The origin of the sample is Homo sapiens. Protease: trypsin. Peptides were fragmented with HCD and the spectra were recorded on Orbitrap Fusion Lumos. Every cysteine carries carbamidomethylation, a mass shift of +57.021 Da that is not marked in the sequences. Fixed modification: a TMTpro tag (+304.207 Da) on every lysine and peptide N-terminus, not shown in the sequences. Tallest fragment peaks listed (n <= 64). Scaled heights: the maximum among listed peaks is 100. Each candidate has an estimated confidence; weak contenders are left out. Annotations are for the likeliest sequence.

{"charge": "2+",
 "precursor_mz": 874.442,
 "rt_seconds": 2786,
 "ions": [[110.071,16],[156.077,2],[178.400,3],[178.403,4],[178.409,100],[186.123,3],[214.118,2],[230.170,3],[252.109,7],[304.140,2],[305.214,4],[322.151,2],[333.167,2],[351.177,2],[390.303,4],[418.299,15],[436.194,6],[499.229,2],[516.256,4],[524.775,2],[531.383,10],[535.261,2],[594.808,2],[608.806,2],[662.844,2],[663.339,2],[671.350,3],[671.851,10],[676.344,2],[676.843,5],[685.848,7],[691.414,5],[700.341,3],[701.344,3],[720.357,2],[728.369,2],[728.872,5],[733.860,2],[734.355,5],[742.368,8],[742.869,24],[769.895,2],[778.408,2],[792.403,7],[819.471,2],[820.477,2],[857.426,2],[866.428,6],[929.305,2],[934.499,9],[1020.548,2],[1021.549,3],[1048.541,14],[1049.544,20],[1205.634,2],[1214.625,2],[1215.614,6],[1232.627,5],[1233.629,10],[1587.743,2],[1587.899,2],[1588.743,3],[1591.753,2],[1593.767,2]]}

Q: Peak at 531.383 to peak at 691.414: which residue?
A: Taking the difference yields 160.031, in agreement with cysteine (C) with carbamidomethylation, residue mass 160.031.

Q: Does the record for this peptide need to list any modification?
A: No, none.

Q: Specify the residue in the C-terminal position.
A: Phenylalanine (F)

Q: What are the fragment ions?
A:
516.256  y4
700.341  y6
418.299  b1
531.383  b2
691.414  b3
819.471  b4
934.499  b5
1048.541  b6
1232.627  b8
742.368  b10 2+
499.229  y4-NH3
1214.625  b8-H2O
676.344  b9-H2O 2+
733.860  b10-NH3 2+
390.303  a1
1020.548  a6
304.140  internal PSH-H2O
322.151  internal PSH
351.177  internal HNV
436.194  internal NPSH
535.261  internal PSHNV
110.071  immonium H
305.214  whole tag

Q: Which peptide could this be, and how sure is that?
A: {"ILCQDNPSHNVF": "99%"}

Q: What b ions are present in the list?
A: b1, b2, b3, b4, b5, b6, b8 and b10.

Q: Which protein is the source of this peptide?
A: Serpin B9 (SERPINB9, P50453), residues 18 to 29.

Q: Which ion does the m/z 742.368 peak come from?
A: m/z 742.368 is assigned as b10 2+, that is, the first 10 residues (ILCQDNPSHN), charge 2+.

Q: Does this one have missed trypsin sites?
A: No missed sites.